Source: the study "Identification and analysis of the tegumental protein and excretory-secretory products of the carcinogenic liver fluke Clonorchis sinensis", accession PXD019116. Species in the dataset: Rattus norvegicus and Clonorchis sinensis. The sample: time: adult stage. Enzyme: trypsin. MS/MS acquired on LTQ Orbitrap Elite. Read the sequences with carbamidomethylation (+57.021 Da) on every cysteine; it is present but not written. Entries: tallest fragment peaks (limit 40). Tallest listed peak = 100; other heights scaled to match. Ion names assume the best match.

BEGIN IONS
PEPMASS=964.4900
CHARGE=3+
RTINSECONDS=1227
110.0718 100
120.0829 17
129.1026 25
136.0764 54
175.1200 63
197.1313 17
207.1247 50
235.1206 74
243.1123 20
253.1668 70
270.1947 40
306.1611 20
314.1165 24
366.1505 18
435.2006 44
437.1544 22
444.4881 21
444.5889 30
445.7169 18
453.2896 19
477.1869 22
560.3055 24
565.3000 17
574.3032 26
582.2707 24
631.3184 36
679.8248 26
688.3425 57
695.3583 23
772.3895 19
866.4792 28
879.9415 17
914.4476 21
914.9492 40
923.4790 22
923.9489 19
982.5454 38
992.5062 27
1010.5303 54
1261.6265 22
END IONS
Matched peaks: {"270.1947": "b2 +IR", "866.4792": "b8", "923.4790": "b9 +G", "1010.5303": "b10 +S", "574.3032": "b11++ +H", "1261.6265": "b12 +N", "631.3184": "b12++", "688.3425": "b13++ +N", "772.3895": "b15++ +PA", "879.9415": "b17++ +TN", "560.3055": "y5-H2O", "253.1668": "b2-NH3", "175.1200": "b3-H2O++", "992.5062": "b10-H2O", "565.3000": "b11-H2O++", "679.8248": "b13-NH3++", "914.4476": "b18-H2O++", "914.9492": "b18-NH3++", "207.1247": "int(PH-CO)", "235.1206": "int(PH)", "435.2006": "int(PHAE)", "582.2707": "int(PHAEF)", "695.3583": "int(PHAEFL)", "110.0718": "Imm-H", "120.0829": "Imm-F", "136.0764": "Imm-Y"}
Hits:
1. IRPTPTAEGSHNNPATNSYPHAEFLLG (confidence 0.90)
Elemental formula: C127H191N37O41
Precursor error: +16.7 ppm
Explained intensity: 76%
Cleavages seen: 9 of 26
Termini: one end was not made by the enzyme
Residues the ladder does not order: I1-R2, P3-E8, P14-A15, T16-N17, S18-G27